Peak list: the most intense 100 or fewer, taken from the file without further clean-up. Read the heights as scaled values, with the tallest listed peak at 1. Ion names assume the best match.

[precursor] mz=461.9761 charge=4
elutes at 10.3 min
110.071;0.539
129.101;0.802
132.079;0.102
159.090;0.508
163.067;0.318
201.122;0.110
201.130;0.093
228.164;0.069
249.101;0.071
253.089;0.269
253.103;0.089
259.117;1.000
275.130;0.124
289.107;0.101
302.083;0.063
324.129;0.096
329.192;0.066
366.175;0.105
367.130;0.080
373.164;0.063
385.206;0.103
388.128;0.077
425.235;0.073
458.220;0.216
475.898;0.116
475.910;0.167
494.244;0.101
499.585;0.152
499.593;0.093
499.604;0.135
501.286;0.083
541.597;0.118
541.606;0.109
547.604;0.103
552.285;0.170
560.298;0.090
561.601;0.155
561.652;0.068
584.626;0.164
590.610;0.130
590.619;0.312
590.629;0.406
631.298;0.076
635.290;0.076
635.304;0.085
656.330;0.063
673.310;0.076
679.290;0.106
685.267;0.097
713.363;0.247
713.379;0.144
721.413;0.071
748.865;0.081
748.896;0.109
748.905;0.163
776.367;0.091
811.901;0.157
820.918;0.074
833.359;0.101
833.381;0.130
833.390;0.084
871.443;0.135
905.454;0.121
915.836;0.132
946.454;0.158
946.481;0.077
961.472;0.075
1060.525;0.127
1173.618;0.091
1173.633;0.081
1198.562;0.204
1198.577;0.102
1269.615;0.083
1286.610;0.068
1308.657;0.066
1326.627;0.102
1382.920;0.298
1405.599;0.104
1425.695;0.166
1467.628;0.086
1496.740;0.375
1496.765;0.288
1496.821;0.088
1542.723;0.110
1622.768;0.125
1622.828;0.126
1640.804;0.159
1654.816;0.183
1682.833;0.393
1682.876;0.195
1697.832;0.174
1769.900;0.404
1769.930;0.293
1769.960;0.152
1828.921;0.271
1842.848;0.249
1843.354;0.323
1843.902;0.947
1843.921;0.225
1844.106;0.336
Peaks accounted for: imm H 110.071, imm W 159.090, b15 1769.900, b14 1682.833, b13 1496.740, y2 163.067, b15+++ 590.619, b12++ 713.363, a14 1654.816, b12+++ 475.910, b12 1425.695, b14+++ 561.601, b13+++ 499.585, b9 1060.525, IHD internal 366.175, HDA internal 324.129, b10 1173.618, b14-NH3++ 833.390, b13++ 748.865, y11++ 631.298, b8 961.472, b6 721.413, b2 228.164
Likeliest peptide: VKDLQHHCVIHDAWSG, probability 0.98
Modifications: none
Chemical formula: C81H121N25O23S
Precursor error: -1.9 ppm
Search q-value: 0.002
Neutral mass: 1843.875 Da

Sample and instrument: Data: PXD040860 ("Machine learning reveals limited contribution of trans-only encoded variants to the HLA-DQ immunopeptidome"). This one is from Homo sapiens. Sample details: run type: fraction series; strain: IHW09060; material: HLA-homozygous B lymphoblastoid cells; medium: RPMI with 15% fetal bovine serum and sodium pyruvate; extract: HLA-DQ-bound peptides (SPVL3 antibody affinity eluate); fraction: RP-HPLC fraction 19. There was no protease digestion in this experiment. The mass spectrometer was TripleTOF 5600.